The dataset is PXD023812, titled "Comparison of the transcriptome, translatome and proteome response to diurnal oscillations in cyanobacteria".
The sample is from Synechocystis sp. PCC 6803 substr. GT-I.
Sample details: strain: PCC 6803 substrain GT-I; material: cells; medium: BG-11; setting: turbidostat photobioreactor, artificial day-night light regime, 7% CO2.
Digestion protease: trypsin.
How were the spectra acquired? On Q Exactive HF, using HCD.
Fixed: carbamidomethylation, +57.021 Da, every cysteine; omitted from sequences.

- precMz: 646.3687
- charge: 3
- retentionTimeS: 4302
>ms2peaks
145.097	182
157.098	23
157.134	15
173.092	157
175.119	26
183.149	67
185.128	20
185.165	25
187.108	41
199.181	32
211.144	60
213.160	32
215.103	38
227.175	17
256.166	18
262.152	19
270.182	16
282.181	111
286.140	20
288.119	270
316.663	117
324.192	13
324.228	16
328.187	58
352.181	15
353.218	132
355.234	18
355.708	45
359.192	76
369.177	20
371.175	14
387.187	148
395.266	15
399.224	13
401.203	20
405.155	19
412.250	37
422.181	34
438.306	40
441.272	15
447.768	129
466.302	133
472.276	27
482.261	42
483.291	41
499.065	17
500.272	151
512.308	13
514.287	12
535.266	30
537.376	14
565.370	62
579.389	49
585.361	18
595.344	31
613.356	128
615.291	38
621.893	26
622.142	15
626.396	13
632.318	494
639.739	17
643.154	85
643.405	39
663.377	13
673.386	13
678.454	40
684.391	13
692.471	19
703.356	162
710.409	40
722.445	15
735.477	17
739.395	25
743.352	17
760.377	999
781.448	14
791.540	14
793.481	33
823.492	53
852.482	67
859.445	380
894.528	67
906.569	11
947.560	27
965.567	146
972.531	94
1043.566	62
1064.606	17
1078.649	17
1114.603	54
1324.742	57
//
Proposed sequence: TADVIIPLAALVGAPLCSR
Match confidence: 0.99
Formula: C86H149N23O25S; Theoretical neutral mass: 1936.0816 Da; Cleavages seen: 17 of 18; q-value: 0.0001; From protein: HrEpiB (sll0576, P74729); Species: Synechocystis sp.; Observed mass: 1936.084 Da
Fragment assignments: 145.10: a2, 157.10: internal-VG, 157.13: internal-LA-CO, 173.09: b2, 175.12: y1, 183.15: internal-IP-CO, 185.13: internal-LA, 185.17: internal-VI-CO, 187.11: internal-DV-CO, 199.18: internal-II-CO, 211.14: internal-IP, 213.16: internal-VI, 215.10: internal-DV, 227.18: internal-II, 256.17: internal-LAA, 262.15: y2, 270.18: internal-LVG, 282.18: internal-PLA, 286.14: internal-ADV, 288.12: b3, 316.66: y5^2, 324.23: internal-IIP, 328.19: internal-DVI, 352.18: y6^2, 353.22: internal-PLAA, 355.23: internal-AALV, 359.19: a4, 369.18: b4-H2O, 371.18: internal-PLC, 387.19: b4, 395.27: internal-IPLA, 399.22: internal-ADVI, 405.16: y3-NH3, 422.18: y3, 441.27: internal-DVII, 466.30: internal-PLAAL, 472.28: a5, 482.26: b5-H2O, 500.27: b5, 535.27: y4, 565.37: internal-PLAALV, 585.36: a6, 595.34: b6-H2O, 613.36: b6, 615.29: y5-NH3, 632.32: y5, 703.36: y6, 710.41: b7, 743.35: y7-NH3, 760.38: y7, 823.49: b8, 859.45: y8, 894.53: b9, 947.56: b10-H2O, 965.57: b10, 972.53: y9, 1043.57: y10, 1078.65: b11, 1114.60: y11, 1324.74: y13